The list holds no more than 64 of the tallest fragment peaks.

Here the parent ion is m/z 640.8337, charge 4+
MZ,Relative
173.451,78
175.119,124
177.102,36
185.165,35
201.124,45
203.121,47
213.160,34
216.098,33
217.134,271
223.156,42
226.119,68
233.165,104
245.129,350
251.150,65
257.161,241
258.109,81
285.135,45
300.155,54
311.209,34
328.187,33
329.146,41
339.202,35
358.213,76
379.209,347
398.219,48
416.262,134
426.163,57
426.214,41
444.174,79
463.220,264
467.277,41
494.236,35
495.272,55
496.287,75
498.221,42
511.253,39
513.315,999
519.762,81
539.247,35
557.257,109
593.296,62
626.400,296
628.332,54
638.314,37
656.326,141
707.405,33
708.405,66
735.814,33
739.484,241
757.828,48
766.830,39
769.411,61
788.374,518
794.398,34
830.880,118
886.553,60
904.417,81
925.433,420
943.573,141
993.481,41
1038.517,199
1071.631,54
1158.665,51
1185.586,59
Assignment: AGEADLVIAGGTESMSGAGFILPGAIR
Match confidence: confident
PTMs: none
Elemental formula: C111H182N30O37S
Bonds covered: 15 of 26
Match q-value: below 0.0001
Protein match: Acetyl-CoA C-acetyltransferase (atoB, D5RE94)
Observed mass: 2559.306 Da
Order not shown by the fragments: A1-E3, A9-M15, G17-A18, G24-I26
Peak identities: 175.119: y1, 185.165: internal LV-CO, 213.160: internal LV, 216.098: internal GGT, 226.119: internal PGA, 257.161: y5 2+, 258.109: b3, 300.155: internal ADL, 328.187: internal DLV, 329.146: b4, 339.202: internal LPGA, 416.262: y4, 426.163: b5-H2O, 444.174: b5, 496.287: y5-NH3, 513.315: y5, 539.247: b6-H2O, 557.257: b6, 626.400: y6, 628.332: a7, 638.314: b7-H2O, 656.326: b7, 739.484: y7, 769.411: b8, 886.553: y8, 943.573: y9, 1071.631: y11, 1158.665: y12

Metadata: The sample analysed here came from Fusobacterium nucleatum subsp. nucleatum ATCC 23726. For digestion, trypsin was used. Which instrument and fragmentation? Orbitrap Fusion and HCD.